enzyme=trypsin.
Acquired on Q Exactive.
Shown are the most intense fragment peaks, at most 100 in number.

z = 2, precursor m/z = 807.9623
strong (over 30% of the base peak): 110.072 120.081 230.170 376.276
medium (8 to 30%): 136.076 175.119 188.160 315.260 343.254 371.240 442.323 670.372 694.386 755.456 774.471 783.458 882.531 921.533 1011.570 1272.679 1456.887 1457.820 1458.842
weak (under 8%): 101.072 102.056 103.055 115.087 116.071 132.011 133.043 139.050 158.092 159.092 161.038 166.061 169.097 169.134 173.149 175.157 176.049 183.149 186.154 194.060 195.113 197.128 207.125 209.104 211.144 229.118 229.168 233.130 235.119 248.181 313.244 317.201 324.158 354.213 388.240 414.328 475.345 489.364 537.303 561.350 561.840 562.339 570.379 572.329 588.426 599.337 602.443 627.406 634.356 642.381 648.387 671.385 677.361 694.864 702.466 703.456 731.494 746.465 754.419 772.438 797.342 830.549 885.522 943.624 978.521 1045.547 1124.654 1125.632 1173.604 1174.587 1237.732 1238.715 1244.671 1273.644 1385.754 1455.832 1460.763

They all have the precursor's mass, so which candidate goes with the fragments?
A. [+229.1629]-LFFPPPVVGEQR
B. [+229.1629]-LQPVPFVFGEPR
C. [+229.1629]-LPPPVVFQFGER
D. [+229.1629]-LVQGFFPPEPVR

D = [+229.1629]-LVQGFFPPEPVR. Matched b and y fragment ions: 4 for A, 3 for B, 3 for C and 12 for D.

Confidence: 0.99
Explained peaks: 101.072 -> imm(Q), 102.056 -> imm(E), 120.081 -> imm(F), 158.092 -> y1-NH3, 175.119 -> y1, 230.170 -> intact tag, 315.260 -> a1, 324.158 -> int(PPE), 343.254 -> b1, 354.213 -> y3-NH3, 371.240 -> y3, 414.328 -> a2, 442.323 -> b2, 570.379 -> b3, 627.406 -> b4, 677.361 -> y6-NH3, 694.386 -> y6, 774.471 -> b5, 921.533 -> b6, 1045.547 -> y9, 1173.604 -> y10, 1272.679 -> y11